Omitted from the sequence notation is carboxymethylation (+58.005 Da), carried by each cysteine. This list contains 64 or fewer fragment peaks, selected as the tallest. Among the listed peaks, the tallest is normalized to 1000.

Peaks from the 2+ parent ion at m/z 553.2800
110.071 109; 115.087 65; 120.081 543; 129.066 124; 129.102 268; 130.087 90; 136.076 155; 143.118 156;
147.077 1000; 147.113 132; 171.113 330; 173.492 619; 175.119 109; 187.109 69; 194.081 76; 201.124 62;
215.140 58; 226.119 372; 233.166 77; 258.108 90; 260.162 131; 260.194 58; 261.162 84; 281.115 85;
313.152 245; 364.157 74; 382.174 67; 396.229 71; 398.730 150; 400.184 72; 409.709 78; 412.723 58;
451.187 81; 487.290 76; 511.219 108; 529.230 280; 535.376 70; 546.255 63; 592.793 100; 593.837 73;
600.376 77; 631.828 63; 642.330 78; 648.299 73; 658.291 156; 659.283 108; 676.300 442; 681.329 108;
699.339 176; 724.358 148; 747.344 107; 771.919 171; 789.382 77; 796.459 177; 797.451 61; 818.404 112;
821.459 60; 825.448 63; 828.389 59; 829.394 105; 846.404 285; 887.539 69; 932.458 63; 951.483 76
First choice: VAPQSSEFIGA (high, 99%)
PTMs: none; Elemental formula: C49H76N12O17; Intensity explained: 45%; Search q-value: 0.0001; Protein: Epidermal growth factor receptor (EGFR, P00533); Position in protein: 1200-1210; Precursor neutral mass: 1104.545 Da
Ions assigned: {"imm. F": 120.081, "y2-H2O": 129.066, "a2": 143.118, "y2": 147.077, "b2": 171.113, "y3": 260.162, "int. PQS": 313.152, "b4": 396.229, "int. PQSS": 400.184, "int. SSEF": 451.187, "int. PQSSE": 529.230, "int. PQSSEF": 676.300, "b7-H2O": 681.329, "b7": 699.339, "a8": 818.404, "b8-H2O": 828.389, "b8": 846.404}

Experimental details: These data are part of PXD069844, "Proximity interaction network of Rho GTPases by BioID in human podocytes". The sample was obtained from Homo sapiens. Conditions of this sample: material: immortalized podocytes, streptavidin pulldown; treatment: BioID bait Cdc42; genotype: wild type. Protease used: trypsin. The spectra were recorded on Orbitrap Fusion.